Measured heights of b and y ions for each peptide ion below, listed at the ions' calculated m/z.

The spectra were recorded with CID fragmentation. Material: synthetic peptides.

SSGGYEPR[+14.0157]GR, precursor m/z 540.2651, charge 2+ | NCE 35
499.310 [100] (y4)
453.209 [34] (b9++)
496.749 [22] (y9++)
424.722 [18] (y7++)
581.220 [15] (b6)
232.093 [12] (b3)
452.178 [9] (b5)
396.212 [8] (y6++)
175.071 [7] (b2)
289.114 [6] (b4)
905.411 [6] (b9)
628.353 [3] (y5)
678.273 [3] (b7)
791.416 [3] (y6)
314.680 [2] (y5++)
402.257 [2] (y3)
848.390 [2] (b8)

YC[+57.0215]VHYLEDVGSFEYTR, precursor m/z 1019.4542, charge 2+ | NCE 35
1315.616 [100] (y11)
859.394 [68] (y7)
1478.680 [68] (y12)
958.463 [65] (y8)
1202.532 [59] (y10)
808.373 [53] (y13++)
1073.490 [42] (y9)
1080.446 [41] (b8)
723.292 [38] (b5)
1179.514 [34] (b9)
836.376 [31] (b6)
965.419 [28] (b7)
1615.739 [23] (y13)
560.229 [20] (b4)
857.907 [16] (y14++)
802.373 [15] (y6)
1236.535 [11] (b10)
715.341 [9] (y5)
1599.678 [8] (b13)
439.230 [7] (y3)
568.273 [7] (y4)
937.923 [6] (y15++)
1323.567 [4] (b11)
1470.636 [4] (b12)
1714.807 [4] (y14)
324.101 [3] (b2)
423.170 [3] (b3)
658.312 [3] (y11++)
1762.742 [3] (b14)
1863.789 [2] (b15)

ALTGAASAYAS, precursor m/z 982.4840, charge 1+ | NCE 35
877.441 [100] (b10)
806.404 [71] (b9)
643.341 [24] (b8)
798.363 [13] (y9)
572.304 [9] (b7)
697.315 [9] (y8)
485.272 [7] (b6)
569.257 [6] (y6)
911.447 [4] (y10)
414.235 [3] (b5)
340.150 [1] (y3)

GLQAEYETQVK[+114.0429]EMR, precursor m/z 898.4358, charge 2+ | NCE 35
1297.620 [100] (y9)
677.340 [92] (y4)
1005.515 [72] (y7)
776.408 [62] (y5)
1134.557 [57] (y8)
1119.532 [41] (b10)
435.202 [35] (y3)
1426.663 [28] (y10)
749.354 [25] (y11++)
1497.700 [25] (y11)
813.383 [24] (y12++)
662.314 [22] (b6)
791.357 [18] (b7)
499.251 [17] (b5)
1361.670 [17] (b11)
1020.463 [15] (b9)
306.159 [14] (y2)
1490.712 [13] (b12)
1621.753 [13] (b13)
869.925 [12] (y13++)
904.467 [12] (y6)
299.171 [6] (b3)
713.835 [6] (y10++)
370.208 [5] (b4)
567.782 [5] (y8++)
649.314 [4] (y9++)
745.860 [4] (b12++)
503.261 [3] (y7++)
681.338 [3] (b11++)
811.380 [3] (b13++)
1625.759 [1] (y12)

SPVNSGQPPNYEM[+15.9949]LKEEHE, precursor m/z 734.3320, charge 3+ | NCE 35
766.340 [100] (y12++)
767.368 [38] (b8)
959.418 [33] (y16++)
670.315 [24] (b7)
902.396 [20] (y15++)
858.880 [19] (y14++)
671.299 [12] (y5)
1008.952 [11] (y17++)
958.938 [9] (b17++)
717.814 [7] (y11++)
612.266 [5] (y9++)
669.288 [5] (y10++)
830.370 [5] (y13++)
485.235 [4] (b5)
931.419 [4] (y7)
284.160 [3] (b3)
398.203 [3] (b4)
543.205 [3] (y4)
784.384 [3] (y6)
894.417 [3] (b16++)
1027.468 [3] (b18++)
414.162 [2] (y3)
864.421 [2] (b9)
285.119 [1] (y2)
466.213 [1] (y7++)
542.257 [1] (b6)
1060.462 [1] (y8)
1531.673 [1] (y12)

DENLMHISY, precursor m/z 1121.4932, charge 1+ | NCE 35
853.387 [100] (b7)
740.303 [53] (b6)
940.419 [28] (b8)
519.256 [11] (y4)
1006.466 [6] (y8)
603.244 [4] (b5)
382.197 [3] (y3)
472.204 [3] (b4)
650.297 [3] (y5)
877.424 [3] (y7)
763.381 [2] (y6)
359.120 [1] (b3)

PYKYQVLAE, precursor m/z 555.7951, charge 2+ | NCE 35
892.493 [100] (b7)
482.269 [75] (b8++)
850.467 [75] (y7)
779.409 [64] (b6)
219.098 [59] (y2)
425.737 [37] (y7++)
446.750 [36] (b7++)
680.340 [33] (b5)
389.218 [30] (b3)
963.530 [28] (b8)
261.123 [27] (b2)
332.182 [19] (y3)
1013.530 [17] (y8)
431.250 [16] (y4)
722.372 [14] (y6)
390.208 [13] (b6++)
507.269 [4] (y8++)
276.644 [2] (b4++)
340.674 [2] (b5++)

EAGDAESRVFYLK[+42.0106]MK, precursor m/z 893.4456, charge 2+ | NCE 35
707.382 [100] (y11++)
828.924 [51] (y14++)
1338.632 [36] (b12)
871.475 [31] (y6)
1508.738 [28] (b13)
448.259 [26] (y3)
607.342 [22] (y9++)
1225.548 [21] (b11)
1062.485 [20] (b10)
724.406 [19] (y5)
561.343 [15] (y4)
1213.676 [13] (y9)
816.348 [11] (b8)
1639.778 [11] (b14)
754.873 [10] (b13++)
793.406 [9] (y13++)
531.746 [8] (b10++)
764.895 [6] (y12++)
820.393 [6] (b14++)
915.417 [6] (b9)
970.543 [6] (y7)
278.153 [5] (y2)
444.173 [3] (b5)
573.215 [3] (b6)
613.278 [3] (b11++)
660.247 [3] (b7)
671.863 [3] (y10++)
1126.644 [3] (y8)
1342.719 [3] (y10)
258.108 [2] (b3)
373.135 [2] (b4)
669.820 [2] (b12++)
458.212 [1] (b9++)
1413.756 [1] (y11)

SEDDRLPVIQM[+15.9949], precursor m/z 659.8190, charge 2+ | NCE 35
1025.526 [100] (b9)
603.317 [84] (y5)
716.401 [82] (y6)
912.442 [64] (b8)
407.196 [38] (y3)
294.112 [35] (y2)
1153.585 [30] (b10)
577.296 [21] (b10++)
513.267 [7] (b9++)
506.264 [6] (y4)
551.782 [5] (y9++)
872.502 [4] (y7)
1102.556 [4] (y9)
813.374 [3] (b7)
217.082 [2] (b2)
447.136 [2] (b4)
456.725 [2] (b8++)
494.268 [2] (y8++)
616.303 [2] (y10++)
987.529 [2] (y8)
332.109 [1] (b3)

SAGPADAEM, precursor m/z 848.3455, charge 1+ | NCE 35
690.276 [100] (y7)
699.294 [82] (b8)
570.252 [33] (b7)
633.255 [29] (y6)
499.215 [19] (b6)
384.188 [5] (b5)
465.165 [4] (y4)
313.151 [2] (b4)
350.138 [2] (y3)
536.202 [2] (y5)
761.313 [1] (y8)

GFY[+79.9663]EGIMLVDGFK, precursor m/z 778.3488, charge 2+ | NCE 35
809.423 [100] (y7)
979.528 [61] (y9)
747.275 [54] (b6)
678.382 [51] (y6)
565.298 [44] (y5)
466.230 [38] (y4)
448.127 [35] (b3)
1090.468 [34] (b9)
1108.571 [32] (y10)
991.399 [29] (b8)
577.169 [26] (b4)
878.315 [22] (b7)
676.304 [17] (y11++)
922.507 [15] (y8)
749.838 [14] (y12++)
1351.600 [14] (y11)
351.203 [13] (y3)
634.191 [12] (b5)
1409.585 [11] (b12)
1205.495 [9] (b10)
294.181 [2] (y2)
1262.516 [2] (b11)

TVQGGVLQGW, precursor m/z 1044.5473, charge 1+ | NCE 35
783.436 [100] (b8)
840.457 [81] (b9)
844.431 [81] (y8)
655.377 [40] (b7)
716.373 [40] (y7)
542.293 [32] (b6)
503.261 [20] (y4)
390.177 [9] (y3)
659.351 [6] (y6)
602.330 [4] (y5)
443.225 [3] (b5)
386.203 [2] (b4)
329.182 [1] (b3)
943.500 [1] (y9)

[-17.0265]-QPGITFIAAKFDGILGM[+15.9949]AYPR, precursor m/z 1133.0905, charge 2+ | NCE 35
993.519 [100] (y9)
1255.614 [70] (y11)
1272.662 [68] (b12)
1525.783 [48] (y14)
1383.709 [41] (y12)
1454.746 [41] (y13)
997.508 [37] (b19++)
740.398 [36] (b7)
811.435 [34] (b8)
1108.546 [33] (y10)
627.314 [31] (b6)
710.329 [26] (y6)
823.413 [25] (y7)
480.245 [23] (b5)
1029.048 [23] (y19++)
1046.035 [21] (b20++)
882.472 [20] (b9)
1638.867 [16] (y15)
1077.574 [15] (y20++)
943.995 [14] (y17++)
1157.635 [13] (b11)
721.888 [12] (b14++)
379.198 [11] (b4)
435.235 [11] (y3)
893.471 [11] (y16++)
628.311 [10] (y11++)
653.308 [9] (y5)
819.937 [9] (y15++)
936.497 [9] (y8)
727.877 [8] (y13++)
880.458 [8] (b17++)
1612.873 [8] (b16)
506.272 [7] (y4)
636.835 [7] (b12++)
692.358 [7] (y12++)
763.395 [7] (y14++)
1010.567 [7] (b10)
554.776 [6] (y10++)
1000.537 [6] (y18++)
1994.009 [6] (b19)
1329.684 [5] (b13)
1442.768 [5] (b14)
1555.852 [5] (b15)
1785.936 [4] (y16)
505.787 [3] (b10++)
579.321 [3] (b11++)
665.346 [3] (b13++)
778.430 [3] (b15++)
1759.909 [3] (b17)
1830.946 [2] (b18)
1886.983 [2] (y17)
806.940 [1] (b16++)

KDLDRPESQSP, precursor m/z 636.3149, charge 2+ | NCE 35
628.341 [100] (b5)
578.783 [74] (b10++)
1028.501 [35] (y9)
244.129 [23] (b2)
572.267 [14] (y10++)
547.236 [12] (y5)
854.437 [12] (b7)
535.267 [11] (b9++)
1069.527 [11] (b9)
1143.528 [11] (y10)
418.193 [9] (y4)
331.161 [7] (y3)
400.698 [7] (y7++)
941.469 [7] (b8)
471.238 [5] (b8++)
514.754 [5] (y9++)
800.390 [5] (y7)
203.103 [4] (y2)
357.213 [4] (b3)
458.212 [4] (y8++)
472.240 [4] (b4)
915.417 [4] (y8)
1156.559 [4] (b10)
725.394 [2] (b6)